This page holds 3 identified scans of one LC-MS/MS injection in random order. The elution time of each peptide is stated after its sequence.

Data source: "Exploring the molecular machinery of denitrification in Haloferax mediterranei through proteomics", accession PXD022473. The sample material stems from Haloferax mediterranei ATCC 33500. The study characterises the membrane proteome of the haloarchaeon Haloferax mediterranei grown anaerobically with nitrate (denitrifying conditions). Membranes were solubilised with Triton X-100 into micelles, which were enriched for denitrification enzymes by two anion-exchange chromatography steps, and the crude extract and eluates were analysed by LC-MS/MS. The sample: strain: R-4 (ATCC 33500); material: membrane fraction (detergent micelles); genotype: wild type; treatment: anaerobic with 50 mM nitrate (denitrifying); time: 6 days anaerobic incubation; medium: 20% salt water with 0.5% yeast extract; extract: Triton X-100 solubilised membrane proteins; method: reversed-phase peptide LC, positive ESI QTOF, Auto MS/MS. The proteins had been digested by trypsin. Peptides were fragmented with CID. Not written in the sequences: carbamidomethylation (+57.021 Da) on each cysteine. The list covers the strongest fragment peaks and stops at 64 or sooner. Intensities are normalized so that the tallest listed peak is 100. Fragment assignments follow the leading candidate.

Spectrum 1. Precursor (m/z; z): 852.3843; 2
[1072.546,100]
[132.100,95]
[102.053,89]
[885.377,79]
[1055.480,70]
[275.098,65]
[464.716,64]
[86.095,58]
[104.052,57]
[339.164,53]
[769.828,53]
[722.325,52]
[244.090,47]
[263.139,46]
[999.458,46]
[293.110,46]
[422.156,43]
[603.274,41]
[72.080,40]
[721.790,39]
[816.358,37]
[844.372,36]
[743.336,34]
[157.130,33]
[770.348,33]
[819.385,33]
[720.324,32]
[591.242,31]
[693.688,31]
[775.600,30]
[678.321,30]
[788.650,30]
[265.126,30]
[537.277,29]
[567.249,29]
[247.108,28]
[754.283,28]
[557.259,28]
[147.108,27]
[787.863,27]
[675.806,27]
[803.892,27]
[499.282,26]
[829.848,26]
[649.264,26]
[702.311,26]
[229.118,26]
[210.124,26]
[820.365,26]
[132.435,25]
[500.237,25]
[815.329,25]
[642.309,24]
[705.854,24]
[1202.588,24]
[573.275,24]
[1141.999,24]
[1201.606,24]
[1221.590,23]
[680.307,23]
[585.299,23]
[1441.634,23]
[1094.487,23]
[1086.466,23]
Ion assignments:
132.100,y1 +I
263.139,y2 +M
885.377,y8
1055.480,y10 +AV
787.863,y15++
293.110,b2 +EY
422.156,b3 +E
720.324,b7
819.385,b8 +V
1441.634,b14
275.098,b2-H2O
702.311,b7-H2O
102.053,a1
244.090,EGG internal
72.080,V immonium
86.095,L/I immonium
104.052,M immonium
Call: EYEGGIAVGSHDPEMI (0.99)
tR = 62.9 min

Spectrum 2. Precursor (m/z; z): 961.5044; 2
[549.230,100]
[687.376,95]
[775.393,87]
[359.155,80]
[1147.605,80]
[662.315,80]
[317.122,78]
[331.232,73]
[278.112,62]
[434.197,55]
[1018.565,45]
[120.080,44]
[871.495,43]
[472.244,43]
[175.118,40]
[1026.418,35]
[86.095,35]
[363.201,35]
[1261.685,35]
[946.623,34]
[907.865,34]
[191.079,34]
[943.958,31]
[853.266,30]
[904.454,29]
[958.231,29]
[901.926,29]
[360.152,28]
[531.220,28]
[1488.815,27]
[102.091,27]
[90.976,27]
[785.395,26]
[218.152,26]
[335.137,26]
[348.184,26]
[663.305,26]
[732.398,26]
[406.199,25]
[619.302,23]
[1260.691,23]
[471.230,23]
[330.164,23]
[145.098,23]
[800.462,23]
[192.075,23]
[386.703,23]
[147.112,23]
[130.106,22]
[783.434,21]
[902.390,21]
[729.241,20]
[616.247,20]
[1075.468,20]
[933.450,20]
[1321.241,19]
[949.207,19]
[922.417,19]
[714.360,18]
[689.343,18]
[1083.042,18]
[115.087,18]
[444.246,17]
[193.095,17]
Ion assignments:
147.112,y1 +K
218.152,y2 +A
331.232,y3 +L
687.376,y6 +NQN
800.462,y7 +L
871.495,y8 +A
1018.565,y9 +F
1147.605,y10 +E
1260.691,y11 +I
1488.815,y13 +DL
191.079,b1 +(+43.01)-F
278.112,b2 +S
335.137,b3 +G
434.197,b4 +V
549.230,b5 +D
662.315,b6 +L
775.393,b7 +I
904.454,b8 +E
783.434,y7-NH3
317.122,b3-H2O
531.220,b5-H2O
359.155,SGVD internal
86.095,L/I immonium
120.080,F immonium
1261.685,y11 isotope
Call: (+43.01)-FSGVDLIEFALNQNLAK (0.85)
tR = 130.7 min

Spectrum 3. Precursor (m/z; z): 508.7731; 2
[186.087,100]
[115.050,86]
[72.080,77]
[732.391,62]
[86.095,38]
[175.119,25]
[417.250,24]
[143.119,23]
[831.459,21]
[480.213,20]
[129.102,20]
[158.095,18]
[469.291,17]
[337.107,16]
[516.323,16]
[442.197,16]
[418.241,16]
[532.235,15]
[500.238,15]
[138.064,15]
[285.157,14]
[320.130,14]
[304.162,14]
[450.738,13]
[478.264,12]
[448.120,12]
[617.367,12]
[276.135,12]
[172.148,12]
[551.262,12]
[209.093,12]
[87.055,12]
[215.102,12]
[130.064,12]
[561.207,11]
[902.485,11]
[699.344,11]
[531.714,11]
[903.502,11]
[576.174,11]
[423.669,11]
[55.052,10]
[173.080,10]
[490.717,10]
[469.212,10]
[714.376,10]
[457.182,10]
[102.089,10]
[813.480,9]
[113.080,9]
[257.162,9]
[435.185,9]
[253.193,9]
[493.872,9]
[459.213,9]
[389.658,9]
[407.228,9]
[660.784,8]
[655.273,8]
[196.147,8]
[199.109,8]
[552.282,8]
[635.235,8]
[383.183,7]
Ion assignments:
175.119,y1 +R
304.162,y2 +E
417.250,y3 +L
516.323,y4 +V
617.367,y5 +T
732.391,y6 +D
831.459,y7 +V
902.485,y8 +A
115.050,b1 +(+43.01)-A
186.087,b2 +A
285.157,b3 +V
714.376,y6-H2O
407.228,y7-H2O++
87.055,a1
158.095,a2
257.162,a3
215.102,VD internal
72.080,V immonium
86.095,L/I immonium
Call: (+43.01)-AAVDTVLER (0.85)
tR = 56.4 min